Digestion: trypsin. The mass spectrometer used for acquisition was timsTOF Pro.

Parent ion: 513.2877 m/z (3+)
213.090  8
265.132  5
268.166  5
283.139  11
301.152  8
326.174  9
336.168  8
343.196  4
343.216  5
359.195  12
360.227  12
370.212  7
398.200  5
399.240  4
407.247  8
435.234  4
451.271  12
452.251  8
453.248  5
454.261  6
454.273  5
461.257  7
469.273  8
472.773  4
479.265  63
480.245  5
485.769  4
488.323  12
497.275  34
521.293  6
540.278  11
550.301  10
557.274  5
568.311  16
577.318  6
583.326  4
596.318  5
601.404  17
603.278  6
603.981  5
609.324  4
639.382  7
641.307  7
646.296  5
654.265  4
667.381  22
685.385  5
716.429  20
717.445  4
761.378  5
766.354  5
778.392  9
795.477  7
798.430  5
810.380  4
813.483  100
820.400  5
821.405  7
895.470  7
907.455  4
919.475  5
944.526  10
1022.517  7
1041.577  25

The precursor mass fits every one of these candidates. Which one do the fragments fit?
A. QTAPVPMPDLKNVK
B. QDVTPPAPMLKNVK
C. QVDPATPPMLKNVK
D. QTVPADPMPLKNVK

QTAPVPMPDLKNVK (A). The number of matched b and y ions is 13 for A, 3 for B, 3 for C and 6 for D.

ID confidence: 99%
Marked peaks: 360.227 -> y3, 488.323 -> y4, 601.404 -> y5, 716.429 -> y6, 813.483 -> y7, 407.247 -> y7 2+, 944.526 -> y8, 472.773 -> y8 2+, 1041.577 -> y9, 521.293 -> y9 2+, 301.152 -> b3, 398.200 -> b4, 497.275 -> b5, 343.196 -> y3-NH3, 795.477 -> y7-H2O, 213.090 -> b2-NH3, 283.139 -> b3-H2O, 479.265 -> b5-H2O, 480.245 -> b5-NH3, 370.212 -> a4, 268.166 -> int. APV, 326.174 -> int. PDL, 568.311 -> int. PDLKN, 667.381 -> int. PDLKNV